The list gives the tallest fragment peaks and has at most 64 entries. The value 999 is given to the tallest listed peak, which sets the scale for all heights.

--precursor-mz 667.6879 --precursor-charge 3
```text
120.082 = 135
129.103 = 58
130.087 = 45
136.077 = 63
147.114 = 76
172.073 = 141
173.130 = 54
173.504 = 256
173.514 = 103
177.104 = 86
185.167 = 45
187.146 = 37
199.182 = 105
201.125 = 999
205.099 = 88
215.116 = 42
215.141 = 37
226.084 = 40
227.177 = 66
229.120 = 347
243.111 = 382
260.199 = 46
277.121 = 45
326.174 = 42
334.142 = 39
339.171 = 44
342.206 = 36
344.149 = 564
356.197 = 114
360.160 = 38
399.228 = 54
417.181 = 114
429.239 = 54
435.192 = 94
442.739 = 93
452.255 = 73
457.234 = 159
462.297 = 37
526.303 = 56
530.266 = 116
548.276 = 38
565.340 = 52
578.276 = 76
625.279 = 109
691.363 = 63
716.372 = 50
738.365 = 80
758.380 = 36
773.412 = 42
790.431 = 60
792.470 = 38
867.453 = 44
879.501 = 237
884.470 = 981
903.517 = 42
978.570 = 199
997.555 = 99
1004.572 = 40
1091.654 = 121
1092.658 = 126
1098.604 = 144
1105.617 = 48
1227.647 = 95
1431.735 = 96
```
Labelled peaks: 120.082 is immonium F, 129.103 is y1-H2O, 130.087 is y1-NH3, 147.114 is y1, 177.104 is internal GF-CO, 187.146 is internal TI-CO, 199.182 is internal LI-CO, 201.125 is a2, 205.099 is internal GF, 215.141 is internal TI, 227.177 is internal LI, 229.120 is b2, 260.199 is y2, 277.121 is internal FE, 334.142 is internal GFE, 342.206 is internal IDL, 344.149 is b3, 399.228 is internal DLIG, 429.239 is a4, 435.192 is internal GFET, 442.739 is y7(2+), 457.234 is b4, 526.303 is y4, 625.279 is internal PNFHE, 716.372 is y12(2+), 738.365 is internal PNFHEL, 884.470 is y7, 997.555 is y8, 1098.604 is y9, 1227.647 is y10, 1431.735 is y12
What it could be:
1. DIDLIGFETIPNFHELK (confident)
Modifications: none; Formula: C93H141N21O28; Theoretical neutral mass: 2000.0255 Da; Mass error: +8.2 ppm; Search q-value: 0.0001; Protein match: Homocysteine S-methyltransferase 1 (MHT1, Q12525); Species: Saccharomyces cerevisiae; Stretches of unproven order: D1-I2, G6-F7, P11-F13, H14-E15

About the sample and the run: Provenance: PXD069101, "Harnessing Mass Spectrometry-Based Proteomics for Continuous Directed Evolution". In terms of species, the sample is from Saccharomyces cerevisiae. Recorded for this sample: method: nano C18 LC, Orbitrap Fusion DDA, label-free. Digestion of the proteins employed trypsin. Fragmentation used: HCD.